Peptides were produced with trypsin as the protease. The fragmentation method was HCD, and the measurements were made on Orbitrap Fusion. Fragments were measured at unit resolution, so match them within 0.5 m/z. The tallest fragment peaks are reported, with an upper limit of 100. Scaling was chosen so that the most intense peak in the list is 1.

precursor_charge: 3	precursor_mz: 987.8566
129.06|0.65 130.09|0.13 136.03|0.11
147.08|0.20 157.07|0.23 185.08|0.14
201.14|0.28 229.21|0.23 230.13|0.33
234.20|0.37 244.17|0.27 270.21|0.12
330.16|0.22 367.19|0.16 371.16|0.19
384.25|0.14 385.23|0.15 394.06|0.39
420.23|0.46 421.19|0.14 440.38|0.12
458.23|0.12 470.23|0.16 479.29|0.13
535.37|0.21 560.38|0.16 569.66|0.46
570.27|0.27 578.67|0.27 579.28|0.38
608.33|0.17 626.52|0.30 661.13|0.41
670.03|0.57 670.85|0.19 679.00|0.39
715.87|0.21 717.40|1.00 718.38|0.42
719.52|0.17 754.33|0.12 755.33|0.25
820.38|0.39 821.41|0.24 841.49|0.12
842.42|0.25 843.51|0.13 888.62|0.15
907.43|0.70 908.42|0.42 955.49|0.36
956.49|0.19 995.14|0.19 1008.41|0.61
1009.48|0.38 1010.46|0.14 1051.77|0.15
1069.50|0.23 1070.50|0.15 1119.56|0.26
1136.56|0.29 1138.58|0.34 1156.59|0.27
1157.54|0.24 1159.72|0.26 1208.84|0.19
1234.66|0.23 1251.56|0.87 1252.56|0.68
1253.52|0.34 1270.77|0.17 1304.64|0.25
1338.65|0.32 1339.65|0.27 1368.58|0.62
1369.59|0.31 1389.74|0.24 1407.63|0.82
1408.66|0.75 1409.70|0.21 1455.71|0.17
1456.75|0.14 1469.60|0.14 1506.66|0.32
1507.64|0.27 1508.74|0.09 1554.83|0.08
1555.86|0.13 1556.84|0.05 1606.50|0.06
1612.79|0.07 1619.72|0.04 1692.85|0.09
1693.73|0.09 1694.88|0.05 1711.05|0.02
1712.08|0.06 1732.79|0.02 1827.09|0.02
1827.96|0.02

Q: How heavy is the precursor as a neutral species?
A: 2960.548 Da, calculated as (m/z − 1.00728) × 3.

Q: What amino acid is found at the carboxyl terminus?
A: Lysine, symbol K.

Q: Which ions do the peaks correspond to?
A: 147.08 -> y1 +K; 234.20 -> y2 +S; 420.23 -> y4 +SV; 717.40 -> y7 +PSL; 820.38 -> y8 +C; 907.43 -> y9 +S; 1008.41 -> y10 +T; 1136.56 -> y11 +Q; 1251.56 -> y12 +D; 1407.63 -> y14 +GV; 1506.66 -> y15 +V; 754.33 -> y15 2+; 1692.85 -> y17 +SV; 229.21 -> b2 +DL; 330.16 -> b3 +T; 458.23 -> b4 +K; 230.13 -> b4 2+; 755.33 -> b7 +PSL; 842.42 -> b8 +S; 955.49 -> b9 +L; 1069.50 -> b10 +N; 535.37 -> b10 2+; 1156.59 -> b11 +S; 579.28 -> b11 2+; 679.00 -> b13 2+ +IS; 1455.71 -> b14 +V; 1554.83 -> b15 +V; 1711.05 -> b17 +GV; 129.06 -> y1-H2O; 1119.56 -> y11-NH3; 995.14 -> y20-H2O 2+; 1138.58 -> b11-H2O; 1338.65 -> b13-H2O; 201.14 -> a2; 626.52 -> y12 2+ or b12-H2O 2+; 421.19 -> y4 isotope; 718.38 -> y7 isotope; 821.41 -> y8 isotope; 843.51 -> b8 isotope; 908.42 -> y9 isotope; 956.49 -> b9 isotope; 1009.48 -> y10 isotope; 1070.50 -> b10 isotope; 1157.54 -> b11 isotope; 1252.56 -> y12 isotope; 1408.66 -> y14 isotope; 1456.75 -> b14 isotope; 1507.64 -> y15 isotope; 1693.73 -> y17 isotope

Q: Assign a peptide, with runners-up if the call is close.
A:
1) DLTKPSLSLNSISVVGVDQTSCPSLSVSK (99%)

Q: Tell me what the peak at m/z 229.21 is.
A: The peak at m/z 229.21 is assigned to b2, which represents the first 2 residues (DL), charge 1+.

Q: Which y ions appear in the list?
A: y1, y2, y4, y7, y8, y9, y10, y11, y12, y14, y15 and y17.